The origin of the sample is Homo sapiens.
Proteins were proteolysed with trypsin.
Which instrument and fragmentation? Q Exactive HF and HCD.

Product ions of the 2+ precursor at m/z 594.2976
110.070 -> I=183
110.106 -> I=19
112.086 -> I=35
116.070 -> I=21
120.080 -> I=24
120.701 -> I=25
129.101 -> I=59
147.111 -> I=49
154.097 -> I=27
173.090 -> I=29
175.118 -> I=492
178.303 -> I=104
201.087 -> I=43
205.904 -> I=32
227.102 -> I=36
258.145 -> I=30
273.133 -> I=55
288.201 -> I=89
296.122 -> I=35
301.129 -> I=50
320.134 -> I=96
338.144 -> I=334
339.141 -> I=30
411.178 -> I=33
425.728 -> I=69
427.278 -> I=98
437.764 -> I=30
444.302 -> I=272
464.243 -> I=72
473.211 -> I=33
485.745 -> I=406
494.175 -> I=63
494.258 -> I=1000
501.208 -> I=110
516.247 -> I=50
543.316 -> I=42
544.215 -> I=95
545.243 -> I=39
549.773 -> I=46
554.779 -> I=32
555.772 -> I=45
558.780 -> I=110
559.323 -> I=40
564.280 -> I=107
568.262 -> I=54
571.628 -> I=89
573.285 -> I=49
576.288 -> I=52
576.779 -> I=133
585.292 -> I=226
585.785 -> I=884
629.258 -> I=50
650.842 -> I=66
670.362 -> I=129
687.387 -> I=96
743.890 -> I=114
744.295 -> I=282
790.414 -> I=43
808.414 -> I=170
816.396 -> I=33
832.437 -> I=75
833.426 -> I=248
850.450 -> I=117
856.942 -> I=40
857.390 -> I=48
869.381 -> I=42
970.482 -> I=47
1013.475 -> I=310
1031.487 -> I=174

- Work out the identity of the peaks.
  {"175.118": "y1", "444.302": "y3", "559.323": "y4", "687.387": "y5", "850.450": "y6", "425.728": "y6 2+", "494.258": "y7 2+", "558.780": "y8 2+", "201.087": "b2", "338.144": "b3", "501.208": "b4", "629.258": "b5", "744.295": "b6", "1013.475": "b8", "427.278": "y3-NH3", "670.362": "y5-NH3", "832.437": "y6-H2O", "833.426": "y6-NH3", "970.482": "y7-NH3", "485.745": "y7-NH3 2+", "549.773": "y8-H2O 2+", "320.134": "b3-H2O", "173.090": "a2", "473.211": "a4", "585.292": "precursor-H2O 2+", "585.785": "precursor-NH3 2+", "273.133": "int(HY-CO)", "301.129": "int(HY)", "544.215": "int(HYQD)", "110.070": "immonium H", "112.086": "immonium R-NH3"}

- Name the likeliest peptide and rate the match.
  AEHYQDLRR (prob. 99%)

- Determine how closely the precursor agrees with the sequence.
  The m/z should be 594.2994 in theory, so the error is -3.1 ppm.